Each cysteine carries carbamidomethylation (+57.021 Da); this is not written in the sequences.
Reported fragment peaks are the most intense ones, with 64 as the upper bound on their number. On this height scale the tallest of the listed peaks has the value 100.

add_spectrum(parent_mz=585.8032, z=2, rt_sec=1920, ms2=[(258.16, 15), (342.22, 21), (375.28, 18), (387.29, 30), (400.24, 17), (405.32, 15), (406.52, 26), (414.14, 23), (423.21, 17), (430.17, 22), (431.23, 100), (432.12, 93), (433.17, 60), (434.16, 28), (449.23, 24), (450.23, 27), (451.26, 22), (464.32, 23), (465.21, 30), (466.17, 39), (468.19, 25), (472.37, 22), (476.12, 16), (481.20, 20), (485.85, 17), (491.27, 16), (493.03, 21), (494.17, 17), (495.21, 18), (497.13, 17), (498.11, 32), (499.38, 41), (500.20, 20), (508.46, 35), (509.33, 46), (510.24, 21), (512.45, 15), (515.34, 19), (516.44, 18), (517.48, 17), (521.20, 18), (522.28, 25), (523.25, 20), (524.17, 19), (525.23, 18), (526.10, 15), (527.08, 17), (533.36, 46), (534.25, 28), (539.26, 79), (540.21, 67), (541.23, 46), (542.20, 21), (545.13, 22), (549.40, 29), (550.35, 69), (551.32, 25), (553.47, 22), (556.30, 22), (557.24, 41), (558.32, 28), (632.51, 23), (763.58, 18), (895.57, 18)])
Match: [-17.0265]-QLENAVKEEK
Estimated probability: 0.99
Mods: cyclisation to pyroglutamate on the N-terminus
Elemental formula: C50H83N13O19
Share of listed intensity explained: 16%
Cleavages seen: 5 of 9
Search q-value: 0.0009
Organism: Trypanosoma cruzi
Measured neutral mass: 1169.592 Da
Ions assigned:
* 405.32 = y3
* 533.36 = y4
* 632.51 = y5
* 468.19 = b4
* 539.26 = b5
* 895.57 = b8
* 258.16 = y2-H2O
* 515.34 = y4-H2O
* 450.23 = b4-H2O
* 522.28 = b5-NH3

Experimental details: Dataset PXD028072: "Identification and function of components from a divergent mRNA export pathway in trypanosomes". The sample was taken from Trypanosoma cruzi Dm28c. Sample details: strain: Dm28c; genotype: wild type. Digestion of the proteins employed trypsin. Analysis was carried out on LTQ Orbitrap XL ETD. The fragment scans are low resolution (about ±0.5 m/z).